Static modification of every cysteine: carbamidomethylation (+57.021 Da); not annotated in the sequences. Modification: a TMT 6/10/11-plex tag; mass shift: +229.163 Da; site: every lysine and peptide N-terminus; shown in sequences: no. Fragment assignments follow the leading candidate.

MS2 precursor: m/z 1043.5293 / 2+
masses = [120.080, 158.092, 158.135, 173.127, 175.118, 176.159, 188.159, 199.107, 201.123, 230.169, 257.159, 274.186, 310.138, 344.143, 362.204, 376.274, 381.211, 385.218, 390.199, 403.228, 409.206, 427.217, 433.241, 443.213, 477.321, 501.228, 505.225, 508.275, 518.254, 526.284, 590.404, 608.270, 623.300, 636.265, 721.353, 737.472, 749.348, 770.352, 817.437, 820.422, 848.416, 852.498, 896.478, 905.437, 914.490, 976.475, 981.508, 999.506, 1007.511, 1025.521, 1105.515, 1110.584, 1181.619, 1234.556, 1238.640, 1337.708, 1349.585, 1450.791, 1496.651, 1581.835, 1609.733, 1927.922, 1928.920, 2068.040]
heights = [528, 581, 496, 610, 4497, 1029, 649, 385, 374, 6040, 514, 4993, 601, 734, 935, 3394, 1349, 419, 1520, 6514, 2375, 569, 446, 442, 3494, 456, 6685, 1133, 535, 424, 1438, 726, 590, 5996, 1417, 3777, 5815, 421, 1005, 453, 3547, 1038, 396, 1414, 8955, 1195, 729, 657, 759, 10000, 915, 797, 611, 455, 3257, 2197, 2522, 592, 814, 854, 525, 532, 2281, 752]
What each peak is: 120.080 (F immonium); 230.169 (intact tag); 362.204 (a1); 376.274 (y1); 390.199 (b1); 477.321 (y2); 505.225 (b2); 590.404 (y3); 608.270 (a3); 636.265 (b3); 721.353 (a4); 737.472 (y4); 749.348 (b4); 820.422 (a5); 848.416 (b5); 852.498 (y5); 905.437 (b6); 976.475 (b7); 1105.515 (b8); 1110.584 (y7); 1181.619 (y8); 1234.556 (b9); 1238.640 (y9); 1337.708 (y10); 1349.585 (b10); 1450.791 (y11); 1496.651 (b11); 1581.835 (y12); 1609.733 (b12)
Top candidate: CDMIVGAEEDFLTK
Match confidence: 0.99
Not ruled out: none in contention
Modified residues: only the fixed ones
Bonds covered: 13 of 13
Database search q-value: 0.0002
Observed mass: 2085.044 Da

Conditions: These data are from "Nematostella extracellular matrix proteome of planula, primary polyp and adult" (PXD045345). Sample from Nematostella vectensis. The sample: material: decellularized mesoglea (extracellular matrix). The protein sample was treated with trypsin for digestion. Acquisition was done on Q Exactive.